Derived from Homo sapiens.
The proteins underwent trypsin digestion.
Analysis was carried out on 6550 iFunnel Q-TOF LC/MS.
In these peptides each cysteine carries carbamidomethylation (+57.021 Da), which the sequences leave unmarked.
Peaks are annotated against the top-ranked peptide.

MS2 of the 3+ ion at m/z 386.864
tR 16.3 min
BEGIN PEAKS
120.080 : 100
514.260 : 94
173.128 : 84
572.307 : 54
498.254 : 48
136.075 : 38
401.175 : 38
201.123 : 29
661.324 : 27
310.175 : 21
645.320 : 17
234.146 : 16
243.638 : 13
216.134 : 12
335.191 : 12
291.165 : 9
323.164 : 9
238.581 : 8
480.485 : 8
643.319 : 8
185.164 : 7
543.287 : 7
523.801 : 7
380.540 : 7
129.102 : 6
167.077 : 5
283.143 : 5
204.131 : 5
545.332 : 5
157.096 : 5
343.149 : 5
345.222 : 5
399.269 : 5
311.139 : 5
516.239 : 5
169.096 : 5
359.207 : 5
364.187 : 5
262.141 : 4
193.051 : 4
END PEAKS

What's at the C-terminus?
K = lysine.

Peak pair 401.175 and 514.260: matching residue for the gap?
Delta = 113.085; match: leucine or isoleucine (L/I) (residue mass 113.084).

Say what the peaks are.
mz,ion
120.080,imm F
129.102,y1-H2O
136.075,imm Y
216.134,y2-H2O
234.146,y2
283.143,int. FY-CO
311.139,int. FY
323.164,y5++
335.191,y3
401.175,b3
498.254,y4
514.260,b4
643.319,b5-H2O
645.320,y5
661.324,b5

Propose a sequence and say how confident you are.
1. REDIFYTSK | 99%

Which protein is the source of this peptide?
Aldo-keto reductase family 1 member C1 (AKR1C1, Q04828), residues 76 to 84 (not unique: other genes encoding it, 3).

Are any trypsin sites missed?
Uncut after R1; total 1.

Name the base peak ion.
m/z 120.080 is assigned as imm F, that is, the immonium ion of phenylalanine.